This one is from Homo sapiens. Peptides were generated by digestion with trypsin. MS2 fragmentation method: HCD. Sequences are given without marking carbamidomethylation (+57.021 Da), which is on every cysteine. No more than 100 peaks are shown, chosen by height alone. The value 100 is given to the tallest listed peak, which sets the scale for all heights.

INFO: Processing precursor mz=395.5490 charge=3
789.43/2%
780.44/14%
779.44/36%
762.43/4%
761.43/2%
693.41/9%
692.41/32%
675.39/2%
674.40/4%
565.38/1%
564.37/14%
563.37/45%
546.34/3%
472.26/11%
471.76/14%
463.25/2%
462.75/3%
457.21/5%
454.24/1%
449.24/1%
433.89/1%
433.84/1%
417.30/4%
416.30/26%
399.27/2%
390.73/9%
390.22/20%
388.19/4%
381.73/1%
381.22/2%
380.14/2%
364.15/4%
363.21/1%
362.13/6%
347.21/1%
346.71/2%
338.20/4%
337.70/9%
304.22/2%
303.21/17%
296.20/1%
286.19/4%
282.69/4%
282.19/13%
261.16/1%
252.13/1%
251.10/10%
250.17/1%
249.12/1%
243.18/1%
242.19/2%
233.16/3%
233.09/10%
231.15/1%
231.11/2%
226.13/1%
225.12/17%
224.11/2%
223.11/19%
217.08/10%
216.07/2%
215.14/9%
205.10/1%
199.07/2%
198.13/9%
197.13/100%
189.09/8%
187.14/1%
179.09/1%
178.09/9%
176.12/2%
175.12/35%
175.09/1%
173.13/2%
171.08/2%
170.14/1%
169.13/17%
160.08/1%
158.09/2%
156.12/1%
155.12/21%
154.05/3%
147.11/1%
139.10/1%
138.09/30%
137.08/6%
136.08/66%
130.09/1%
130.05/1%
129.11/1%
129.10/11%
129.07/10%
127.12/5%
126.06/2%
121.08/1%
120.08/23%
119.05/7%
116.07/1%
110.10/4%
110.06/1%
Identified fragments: 120.08: immonium F, 121.08: immonium F 13C, 130.05: b1, 136.08: immonium Y, 137.08: immonium Y 13C, 158.09: y1-NH3, 175.12: y1, 176.12: y1 13C, 189.09: int SE-CO, 199.07: int SE-H2O, 215.14: a2, 217.08: int SE, 223.11: int YS-CO, 224.11: int YS-CO 13C, 225.12: b2-H2O, 226.13: b2-H2O 13C, 233.09: int YS-H2O, 233.16: int FL-CO, 242.19: int LK, 251.10: int YS, 261.16: int FL, 282.19: y4 2+, 282.69: y4 2+ 13C, 286.19: y2-NH3, 303.21: y2, 304.22: y2 13C, 337.70: y5-H2O 2+, 338.20: y5-H2O 2+ 13C, 346.71: y5 2+, 347.21: y5 2+ 13C, 362.13: int YSE-H2O, 364.15: int SEF, 380.14: int YSE, 381.22: y6-H2O 2+, 388.19: b3-H2O, 390.22: y6 2+, 390.73: y6 2+ 13C, 399.27: y3-NH3, 416.30: y3, 417.30: y3 13C, 462.75: y7-H2O 2+, 463.25: y7-H2O 2+ 13C, 471.76: y7 2+, 472.26: y7 2+ 13C, 546.34: y4-NH3, 563.37: y4, 564.37: y4 13C, 565.38: y4 13C2, 674.40: y5-H2O, 692.41: y5, 693.41: y5 13C, 761.43: y6-H2O, 779.44: y6, 780.44: y6 13C
Proposed sequence: (+42.01)-SIYSEFLKR [0.99]
Mods: acetylation on the N-terminus
Elemental formula: C55H85N13O16
Theoretical neutral mass: 1183.6237 Da
Mass error: +1.2 ppm
Protein's organism: Homo sapiens
Neutral mass: 1183.625 Da
Stretches of unproven order: none